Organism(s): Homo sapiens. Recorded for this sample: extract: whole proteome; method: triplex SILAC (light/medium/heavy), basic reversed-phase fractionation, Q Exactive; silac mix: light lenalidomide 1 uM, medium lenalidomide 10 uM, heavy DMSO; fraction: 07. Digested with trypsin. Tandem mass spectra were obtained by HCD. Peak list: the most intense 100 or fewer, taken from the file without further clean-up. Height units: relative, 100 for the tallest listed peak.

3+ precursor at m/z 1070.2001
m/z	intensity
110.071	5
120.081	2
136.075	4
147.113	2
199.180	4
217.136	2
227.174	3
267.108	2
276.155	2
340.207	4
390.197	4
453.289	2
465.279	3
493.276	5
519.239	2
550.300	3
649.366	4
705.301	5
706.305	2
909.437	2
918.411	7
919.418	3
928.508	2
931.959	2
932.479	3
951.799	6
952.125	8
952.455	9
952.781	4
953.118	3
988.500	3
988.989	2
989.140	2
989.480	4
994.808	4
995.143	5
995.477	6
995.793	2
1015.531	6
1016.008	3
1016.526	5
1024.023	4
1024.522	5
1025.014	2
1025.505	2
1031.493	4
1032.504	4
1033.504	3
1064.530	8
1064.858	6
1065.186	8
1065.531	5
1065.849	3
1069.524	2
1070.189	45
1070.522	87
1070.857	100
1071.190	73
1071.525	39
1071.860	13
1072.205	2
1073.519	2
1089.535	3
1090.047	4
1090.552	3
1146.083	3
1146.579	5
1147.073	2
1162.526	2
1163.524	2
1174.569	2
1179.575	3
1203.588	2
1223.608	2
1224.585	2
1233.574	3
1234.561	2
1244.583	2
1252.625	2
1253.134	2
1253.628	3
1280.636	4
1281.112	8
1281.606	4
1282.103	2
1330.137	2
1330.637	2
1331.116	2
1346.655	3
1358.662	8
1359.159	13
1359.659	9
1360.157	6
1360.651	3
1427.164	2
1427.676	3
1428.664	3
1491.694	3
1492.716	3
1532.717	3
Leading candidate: LIEHGVNTAEDLVREGEIAMLGGVGEENEK
Est. probability: 0.99
PTMs: none | Elemental formula: C135H222N38O50S | Calculated monoisotopic mass: 3207.5718 Da | Precursor error: +2.1 ppm | Intensity explained: 71% | Cleavages seen: 21 of 29 | Protein: Cytokine receptor-like factor 3 (CRLF3, Q8IUI8) | Residues: 98-127 | Residues the ladder does not order: T8-E10, L12-V13, R14-E15, G16-E17, G22-V24, G25-E26
What each peak is: y1+ = 147.113 | y2+ = 276.155 | y3+ = 390.197 | y4+ = 519.239 | y6+ = 705.301 | y9+ = 918.411 | y10+ = 1031.493 | y11+ = 1162.526 | y12+ = 1233.574 | y15+ = 1532.717 | y17++ = 909.437 | y23++ = 1223.608 | y25++ = 1330.137 | y26++ = 1358.662 | y27++ = 1427.164 | y28++ = 1491.694 | y28+++ = 994.808 | y29+++ = 1032.504 | b2+ = 227.174 | b4+ = 493.276 | b5+ = 550.300 | b6+ = 649.366 | b10+ = 1064.530 | b11+ = 1179.575 | b17++ = 931.959 | b18++ = 988.500 | b19++ = 1024.023 | b20++ = 1089.535 | b21++ = 1146.083 | b24++ = 1252.625 | a2+ = 199.180 | a4+ = 465.279 | p+++ = 1070.189 | EH internal = 267.108 | imm(H) = 110.071 | y6+ iso1 = 706.305 | y9+ iso1 = 919.418 | y28+++ iso1 = 995.143 | y28+++ iso2 = 995.477 | b19++ iso1 = 1024.522 | b10+ iso1 = 1065.531 | p+++ iso1 = 1070.522 | p+++ iso2 = 1070.857 | p+++ iso3 = 1071.190 | b21++ iso1 = 1146.579 | b21++ iso2 = 1147.073 | y11+ iso1 = 1163.524 | b24++ iso1 = 1253.134 | b24++ iso2 = 1253.628 | y25++ iso1 = 1330.637 | y26++ iso1 = 1359.159 | y26++ iso2 = 1359.659 | y26++ iso3 = 1360.157 | y27++ iso1 = 1427.676